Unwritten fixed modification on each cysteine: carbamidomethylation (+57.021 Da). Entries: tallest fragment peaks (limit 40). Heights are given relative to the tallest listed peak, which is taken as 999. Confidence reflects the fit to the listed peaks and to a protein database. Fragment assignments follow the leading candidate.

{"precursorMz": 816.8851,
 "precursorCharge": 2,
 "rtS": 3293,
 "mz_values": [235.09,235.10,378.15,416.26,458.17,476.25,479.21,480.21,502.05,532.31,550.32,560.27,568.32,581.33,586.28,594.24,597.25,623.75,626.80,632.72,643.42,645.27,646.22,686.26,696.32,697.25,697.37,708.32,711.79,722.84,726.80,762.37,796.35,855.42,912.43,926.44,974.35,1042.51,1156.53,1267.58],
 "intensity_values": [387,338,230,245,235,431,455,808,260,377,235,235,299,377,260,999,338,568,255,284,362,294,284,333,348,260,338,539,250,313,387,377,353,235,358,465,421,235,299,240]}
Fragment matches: 594.24 is y5; 926.44 is b9; 479.21 is y4; 1156.53 is y11-H2O; 645.27 is b6; 855.42 is b8
Leading candidate: IETDEGPLALDPFSE [90%]
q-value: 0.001
From protein: Tetratricopeptide repeat family protein (CCNA_00141, A0A0H3C4K3)
Protein positions: 134-148
Taxon: Caulobacter vibrioides
Specificity: one end was not made by the enzyme
Residues the ladder does not order: I1-G6, P7-L8, P12-E15

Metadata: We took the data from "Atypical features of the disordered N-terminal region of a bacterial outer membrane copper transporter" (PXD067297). Species: Caulobacter vibrioides NA1000. Sample details: strain: NA1000; medium: PYE. The digestion used trypsin. For these measurements the instrument was timsTOF Pro.